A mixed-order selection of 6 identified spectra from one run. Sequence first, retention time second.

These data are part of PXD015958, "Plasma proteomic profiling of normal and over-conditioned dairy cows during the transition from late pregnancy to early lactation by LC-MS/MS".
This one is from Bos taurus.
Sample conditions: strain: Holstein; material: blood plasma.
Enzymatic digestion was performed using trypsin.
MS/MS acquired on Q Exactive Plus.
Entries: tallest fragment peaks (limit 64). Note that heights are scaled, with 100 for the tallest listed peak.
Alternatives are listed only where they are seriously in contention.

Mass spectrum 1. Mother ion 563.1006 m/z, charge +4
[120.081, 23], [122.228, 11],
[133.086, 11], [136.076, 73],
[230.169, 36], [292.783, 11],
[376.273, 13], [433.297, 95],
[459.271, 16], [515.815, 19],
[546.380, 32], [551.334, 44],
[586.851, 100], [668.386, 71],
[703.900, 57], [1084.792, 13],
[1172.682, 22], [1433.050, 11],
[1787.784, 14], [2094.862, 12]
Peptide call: (+229.16)-RPYTVAIAAYALALLGK(+229.16) (confidence 99%)
Annotation: y1 = 376.273, y2 = 433.297, y3 = 546.380, b6(2+) = 459.271, b7(2+) = 515.815, b8(2+) = 551.334, b9 = 1172.682, b9(2+) = 586.851, b10(2+) = 668.386, b11(2+) = 703.900, immonium Y = 136.076, whole tag = 230.169
Eluted at 111.0 min

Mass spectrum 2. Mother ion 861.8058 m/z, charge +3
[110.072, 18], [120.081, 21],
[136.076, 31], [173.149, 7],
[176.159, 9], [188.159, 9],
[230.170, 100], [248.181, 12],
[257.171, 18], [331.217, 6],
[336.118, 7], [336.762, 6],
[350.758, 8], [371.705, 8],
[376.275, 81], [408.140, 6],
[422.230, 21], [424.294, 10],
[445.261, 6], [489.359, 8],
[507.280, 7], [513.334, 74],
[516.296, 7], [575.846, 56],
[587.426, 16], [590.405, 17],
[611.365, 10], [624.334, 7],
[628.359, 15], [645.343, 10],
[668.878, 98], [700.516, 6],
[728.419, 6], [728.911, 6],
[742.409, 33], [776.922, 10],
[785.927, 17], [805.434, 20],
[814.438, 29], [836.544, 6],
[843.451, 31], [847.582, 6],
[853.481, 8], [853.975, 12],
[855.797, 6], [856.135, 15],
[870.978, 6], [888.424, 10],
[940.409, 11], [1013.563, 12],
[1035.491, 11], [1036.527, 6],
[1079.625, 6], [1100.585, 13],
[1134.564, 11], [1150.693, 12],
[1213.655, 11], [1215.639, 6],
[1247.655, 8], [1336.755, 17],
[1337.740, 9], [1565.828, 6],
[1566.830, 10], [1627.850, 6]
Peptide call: (+229.16)-K(+229.16)IFTSDADFSGITNDHK(+229.16) (confidence 99%)
Annotation: y1 = 376.275, y2 = 513.334, y2(2+) = 257.171, y3 = 628.359, y4 = 742.409, y4(2+) = 371.705, y5 = 843.451, y5(2+) = 422.230, y7 = 1013.563, y7(2+) = 507.280, y8 = 1100.585, y9 = 1247.655, y9(2+) = 624.334, b1 = 587.426, b2 = 700.516, b2(2+) = 350.758, b3 = 847.582, b3(2+) = 424.294, b6 = 1150.693, b6(2+) = 575.846, b7(2+) = 611.365, b8 = 1336.755, b8(2+) = 668.878, b10(2+) = 785.927, b11 = 1627.850, b11(2+) = 814.438, b12(2+) = 870.978, b10-H2O(2+) = 776.922, b11-H2O(2+) = 805.434, parent-H2O(3+) = 855.797, parent-NH3(3+) = 856.135, immonium H = 110.072, immonium F = 120.081, whole tag = 230.170
Another precursor seems to contribute: (+229.16)-TNAENEFVTIK(+229.16), charge 2, m/z 862.49; its peaks: b2 = 445.261, y2 = 489.359, b3 = 516.296, y3 = 590.405, b4 = 645.343, y5 = 836.544, b6 = 888.424, b7 = 1035.491, y7 = 1079.625, b8 = 1134.564
Eluted at 69.6 min

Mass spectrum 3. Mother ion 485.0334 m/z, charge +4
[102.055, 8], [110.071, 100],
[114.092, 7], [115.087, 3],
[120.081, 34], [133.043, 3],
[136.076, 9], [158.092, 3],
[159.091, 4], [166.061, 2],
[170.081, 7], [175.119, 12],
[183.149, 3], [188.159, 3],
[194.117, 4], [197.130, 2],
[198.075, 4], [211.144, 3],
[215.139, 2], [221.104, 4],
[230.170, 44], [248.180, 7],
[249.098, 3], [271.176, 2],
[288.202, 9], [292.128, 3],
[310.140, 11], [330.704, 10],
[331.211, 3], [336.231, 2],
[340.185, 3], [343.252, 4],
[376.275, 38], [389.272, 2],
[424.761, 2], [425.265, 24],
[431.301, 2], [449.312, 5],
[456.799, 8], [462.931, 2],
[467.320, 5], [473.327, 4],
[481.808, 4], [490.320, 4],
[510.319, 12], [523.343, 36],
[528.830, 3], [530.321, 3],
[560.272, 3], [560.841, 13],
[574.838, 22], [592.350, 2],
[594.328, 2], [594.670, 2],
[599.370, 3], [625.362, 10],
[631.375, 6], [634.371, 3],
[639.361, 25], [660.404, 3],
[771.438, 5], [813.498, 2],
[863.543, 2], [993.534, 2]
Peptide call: (+229.16)-FK(+229.16)DLGEEHFK(+229.16) (confidence 99%)
Annotation: y1 = 376.275, y2 = 523.343, y3 = 660.404, y3(2+) = 330.704, b3(2+) = 425.265, b4(2+) = 481.808, b5(2+) = 510.319, b6(2+) = 574.838, b7(2+) = 639.361, y4-H2O = 771.438, immonium E = 102.055, immonium H = 110.071, immonium F = 120.081, whole tag = 230.170
Eluted at 74.6 min

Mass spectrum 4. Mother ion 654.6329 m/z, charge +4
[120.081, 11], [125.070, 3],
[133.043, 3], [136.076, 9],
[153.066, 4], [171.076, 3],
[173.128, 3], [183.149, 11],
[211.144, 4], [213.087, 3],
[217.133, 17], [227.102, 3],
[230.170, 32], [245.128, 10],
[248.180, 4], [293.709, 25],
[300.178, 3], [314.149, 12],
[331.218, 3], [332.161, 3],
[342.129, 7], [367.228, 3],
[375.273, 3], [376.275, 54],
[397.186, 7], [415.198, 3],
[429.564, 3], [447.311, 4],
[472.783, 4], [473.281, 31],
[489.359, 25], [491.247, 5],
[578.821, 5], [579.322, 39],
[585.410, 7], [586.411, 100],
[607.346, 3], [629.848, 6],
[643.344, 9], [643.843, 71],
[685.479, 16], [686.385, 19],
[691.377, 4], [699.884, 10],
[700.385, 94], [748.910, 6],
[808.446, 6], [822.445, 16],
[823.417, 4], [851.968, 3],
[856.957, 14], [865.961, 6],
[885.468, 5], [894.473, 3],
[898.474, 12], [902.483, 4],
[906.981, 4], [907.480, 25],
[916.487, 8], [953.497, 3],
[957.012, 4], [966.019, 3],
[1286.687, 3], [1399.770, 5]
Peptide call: (+229.16)-TC(+57.02)PK(+229.16)PDELPFSTVVPLK(+229.16) (confidence 99%)
Annotation: y1 = 376.275, y2 = 489.359, y3 = 586.411, y3(2+) = 293.709, y4 = 685.479, b1 = 331.218, b2 = 491.247, b4(2+) = 473.281, b6(2+) = 579.322, b7 = 1286.687, b7(2+) = 643.843, b8 = 1399.770, b8(2+) = 700.385, b9(2+) = 748.910, b10(2+) = 822.445, b11(2+) = 865.961, b12(2+) = 916.487, b13(2+) = 966.019, b8-H2O(2+) = 691.377, b11-H2O(2+) = 856.957, b12-H2O(2+) = 907.480, b13-H2O(2+) = 957.012, int LP-CO = 183.149, int LP = 211.144, int PD = 213.087, int PF-CO = 217.133, int PF = 245.128, int PFS-H2O = 314.149, int PFS = 332.161, int PDE = 342.129, immonium F = 120.081, immonium C(cam) = 133.043, whole tag = 230.170
Eluted at 83.7 min

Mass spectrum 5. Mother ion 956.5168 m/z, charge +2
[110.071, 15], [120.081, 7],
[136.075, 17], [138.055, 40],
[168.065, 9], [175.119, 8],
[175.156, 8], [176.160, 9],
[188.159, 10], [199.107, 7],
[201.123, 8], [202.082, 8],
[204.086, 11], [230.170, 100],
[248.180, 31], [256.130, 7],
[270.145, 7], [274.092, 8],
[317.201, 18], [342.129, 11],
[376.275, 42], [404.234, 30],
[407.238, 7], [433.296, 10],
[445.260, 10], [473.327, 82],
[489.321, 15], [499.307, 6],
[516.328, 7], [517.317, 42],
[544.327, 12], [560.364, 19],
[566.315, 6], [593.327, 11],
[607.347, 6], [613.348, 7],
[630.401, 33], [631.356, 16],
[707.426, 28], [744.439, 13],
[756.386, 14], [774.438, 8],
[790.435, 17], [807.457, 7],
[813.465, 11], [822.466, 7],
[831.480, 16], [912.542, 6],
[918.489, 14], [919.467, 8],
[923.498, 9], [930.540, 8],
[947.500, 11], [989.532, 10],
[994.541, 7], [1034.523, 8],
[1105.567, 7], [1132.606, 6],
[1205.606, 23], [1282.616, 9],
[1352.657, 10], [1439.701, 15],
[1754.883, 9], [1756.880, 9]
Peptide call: (+229.16)-SSLIC(+57.02)QATDFSPK(+229.16) (confidence 99%)
Annotation: y1 = 376.275, y2 = 473.327, y3 = 560.364, y4 = 707.426, y5 = 822.466, y6 = 923.498, y7 = 994.541, y9 = 1282.616, b1 = 317.201, b2 = 404.234, b3 = 517.317, b4 = 630.401, b5 = 790.435, b6 = 918.489, b7 = 989.532, b9 = 1205.606, b10 = 1352.657, b11 = 1439.701, y8-NH3 = 1105.567, b3-H2O = 499.307, a3 = 489.321, parent-H2O(2+) = 947.500, int SL = 201.123, immonium F = 120.081, whole tag = 230.170
Eluted at 76.8 min

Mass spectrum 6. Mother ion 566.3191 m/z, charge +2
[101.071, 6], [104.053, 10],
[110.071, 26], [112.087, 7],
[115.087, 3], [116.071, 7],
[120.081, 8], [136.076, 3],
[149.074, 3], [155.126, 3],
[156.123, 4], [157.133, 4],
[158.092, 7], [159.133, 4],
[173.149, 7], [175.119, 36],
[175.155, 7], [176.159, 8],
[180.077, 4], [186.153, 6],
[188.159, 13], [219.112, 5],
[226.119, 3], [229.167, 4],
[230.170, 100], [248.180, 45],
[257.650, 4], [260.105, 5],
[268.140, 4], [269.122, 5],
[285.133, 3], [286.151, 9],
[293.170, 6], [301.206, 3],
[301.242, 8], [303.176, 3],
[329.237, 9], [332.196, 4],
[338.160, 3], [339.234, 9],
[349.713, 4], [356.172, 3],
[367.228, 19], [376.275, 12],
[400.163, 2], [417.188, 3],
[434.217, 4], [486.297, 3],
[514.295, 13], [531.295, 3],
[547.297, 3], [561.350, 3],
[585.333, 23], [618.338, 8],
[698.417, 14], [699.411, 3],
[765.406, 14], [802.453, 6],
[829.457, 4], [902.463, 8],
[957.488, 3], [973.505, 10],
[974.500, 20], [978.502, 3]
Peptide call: (+229.16)-HFALMQR (confidence 99%)
Annotation: y1 = 175.119, y2 = 303.176, y3 = 434.217, y4 = 547.297, y5 = 618.338, y6 = 765.406, b1 = 367.228, b2 = 514.295, b3 = 585.333, b4 = 698.417, b4(2+) = 349.713, b5 = 829.457, y1-NH3 = 158.092, y2-NH3 = 286.151, y3-NH3 = 417.188, a1 = 339.234, a2 = 486.297, int FAL = 332.196, immonium Q = 101.071, immonium M = 104.053, immonium H = 110.071, immonium R-NH3 = 112.087, immonium F = 120.081, whole tag = 230.170
Eluted at 52.0 min